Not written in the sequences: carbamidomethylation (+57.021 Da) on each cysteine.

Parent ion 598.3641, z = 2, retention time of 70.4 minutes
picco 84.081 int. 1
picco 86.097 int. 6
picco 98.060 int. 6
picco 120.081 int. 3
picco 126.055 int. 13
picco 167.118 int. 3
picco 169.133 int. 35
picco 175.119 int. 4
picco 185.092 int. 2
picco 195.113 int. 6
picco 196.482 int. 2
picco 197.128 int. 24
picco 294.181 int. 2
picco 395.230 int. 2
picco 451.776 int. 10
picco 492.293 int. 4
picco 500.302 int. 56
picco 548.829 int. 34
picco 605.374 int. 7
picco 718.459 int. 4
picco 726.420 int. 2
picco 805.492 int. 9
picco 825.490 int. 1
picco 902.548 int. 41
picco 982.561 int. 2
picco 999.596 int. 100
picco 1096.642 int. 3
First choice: VPPPSLIAFVR
Posterior probability: 99%
Chemical formula: C58H94N14O13
Monoisotopic mass: 1194.7125 Da
Error: +1.0 ppm
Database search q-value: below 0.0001
Source protein: PH domain-containing protein (SMACR_06524, A0A8S8ZBH8)
Position in protein: 627-637
Protein's organism: Sordaria macrospora
Neutral mass: 1194.714 Da
Order not fixed by the main ion series: A8-V10
Marked peaks:
picco 84.081 int. 1 <?>
picco 86.097 int. 6 <immonium L/I>
picco 98.060 int. 6 <?>
picco 120.081 int. 3 <immonium F>
picco 126.055 int. 13 <?>
picco 167.118 int. 3 <int. PP-CO>
picco 169.133 int. 35 <a2>
picco 175.119 int. 4 <y1>
picco 185.092 int. 2 <int. PS>
picco 195.113 int. 6 <int. PP>
picco 196.482 int. 2 <?>
picco 197.128 int. 24 <b2>
picco 294.181 int. 2 <b3>
picco 395.230 int. 2 <int. PPSL>
picco 451.776 int. 10 <y8++>
picco 492.293 int. 4 <y4>
picco 500.302 int. 56 <y9++>
picco 548.829 int. 34 <y10++>
picco 605.374 int. 7 <y5>
picco 718.459 int. 4 <y6>
picco 726.420 int. 2 <?>
picco 805.492 int. 9 <y7>
picco 825.490 int. 1 <?>
picco 902.548 int. 41 <y8>
picco 982.561 int. 2 <?>
picco 999.596 int. 100 <y9>
picco 1096.642 int. 3 <y10>

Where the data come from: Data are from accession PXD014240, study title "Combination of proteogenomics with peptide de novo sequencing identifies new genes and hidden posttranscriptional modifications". The analysed material came from Sordaria macrospora. Recorded for this sample: strain: R19027 (wild type); genotype: wild type; genome: PRJNA391581; material: mycelium; time: 7 days; medium: BMM liquid medium; method: trypsin digestion, pH 8. Digest: trypsin.